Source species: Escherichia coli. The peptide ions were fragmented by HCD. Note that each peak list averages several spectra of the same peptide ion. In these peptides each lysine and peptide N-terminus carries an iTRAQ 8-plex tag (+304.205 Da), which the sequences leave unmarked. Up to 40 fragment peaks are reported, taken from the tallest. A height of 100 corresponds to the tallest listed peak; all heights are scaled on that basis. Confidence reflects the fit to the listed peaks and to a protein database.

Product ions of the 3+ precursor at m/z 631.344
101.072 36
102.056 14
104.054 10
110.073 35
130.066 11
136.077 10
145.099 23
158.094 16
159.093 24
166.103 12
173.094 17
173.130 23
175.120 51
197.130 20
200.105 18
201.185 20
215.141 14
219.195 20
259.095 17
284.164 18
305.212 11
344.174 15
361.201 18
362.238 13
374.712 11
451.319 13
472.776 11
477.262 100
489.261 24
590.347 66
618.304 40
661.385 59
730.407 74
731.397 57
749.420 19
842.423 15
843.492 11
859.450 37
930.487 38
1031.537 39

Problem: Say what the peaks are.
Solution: {"175.120": "y1 +R", "361.201": "y2 +W", "489.261": "y3 +Q", "618.304": "y4 +E", "859.450": "y6 +QL", "930.487": "y7 +A", "1031.537": "y8 +T", "362.238": "b1 +G", "477.262": "b2 +D", "590.347": "b3 +L", "661.385": "b4 +A", "158.094": "y1-NH3", "344.174": "y2-NH3", "842.423": "y6-NH3", "730.407": "b5-H2O", "843.492": "b6-H2O", "145.099": "TA-CO internal", "173.094": "TA internal", "197.130": "IT-H2O internal", "200.105": "AQ internal", "215.141": "IT internal", "101.072": "Q immonium", "102.056": "E immonium", "159.093": "W immonium", "305.212": "tag ion"}

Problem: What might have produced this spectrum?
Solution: GDLASITAQLEQWR
Confidence in the match: 99%

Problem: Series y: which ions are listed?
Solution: y1, y2, y3, y4, y6, y7 and y8.

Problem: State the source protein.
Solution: Nuclease SbcCD subunit D (sbcD, P0AG76), residues 284 to 297.